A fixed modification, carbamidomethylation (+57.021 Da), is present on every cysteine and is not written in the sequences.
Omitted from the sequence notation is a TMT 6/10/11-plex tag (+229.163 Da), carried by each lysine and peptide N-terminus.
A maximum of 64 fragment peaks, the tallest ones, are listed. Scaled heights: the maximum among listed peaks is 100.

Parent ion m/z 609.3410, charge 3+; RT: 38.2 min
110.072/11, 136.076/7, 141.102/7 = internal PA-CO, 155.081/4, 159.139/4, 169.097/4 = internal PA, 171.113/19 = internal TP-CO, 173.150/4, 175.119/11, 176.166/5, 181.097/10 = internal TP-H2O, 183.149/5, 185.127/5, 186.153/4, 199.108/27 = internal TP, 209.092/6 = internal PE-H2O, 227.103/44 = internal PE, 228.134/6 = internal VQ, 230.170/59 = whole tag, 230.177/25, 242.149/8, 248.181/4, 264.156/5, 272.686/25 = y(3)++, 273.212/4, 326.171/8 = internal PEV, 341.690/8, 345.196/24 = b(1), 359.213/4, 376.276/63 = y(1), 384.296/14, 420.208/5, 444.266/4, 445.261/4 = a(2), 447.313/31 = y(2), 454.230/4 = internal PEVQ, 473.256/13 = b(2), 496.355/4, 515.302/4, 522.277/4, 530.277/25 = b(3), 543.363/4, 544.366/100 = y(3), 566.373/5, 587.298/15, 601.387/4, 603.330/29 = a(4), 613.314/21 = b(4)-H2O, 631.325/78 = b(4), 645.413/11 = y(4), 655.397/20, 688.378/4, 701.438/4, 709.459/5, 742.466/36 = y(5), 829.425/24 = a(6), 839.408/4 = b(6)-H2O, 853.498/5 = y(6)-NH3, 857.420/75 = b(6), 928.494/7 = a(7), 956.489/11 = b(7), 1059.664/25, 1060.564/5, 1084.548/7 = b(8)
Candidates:
* DQGTPEVQPTPAK (prob. 99%)
Precursor error: +1.3 ppm; Share of listed intensity explained: 76%; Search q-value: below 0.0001; Source protein: ATP-dependent DNA helicase Q5 (RECQL5, O94762); Species: Homo sapiens; Neutral mass: 1825.001 Da; Order not shown by the fragments: P5-E6

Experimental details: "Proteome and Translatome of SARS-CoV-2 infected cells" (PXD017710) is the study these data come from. Sample species: Homo sapiens. The sample: run type: fraction series; material: cells; fraction: 2. Proteolysis: trypsin. Measured on Q Exactive HF (HCD).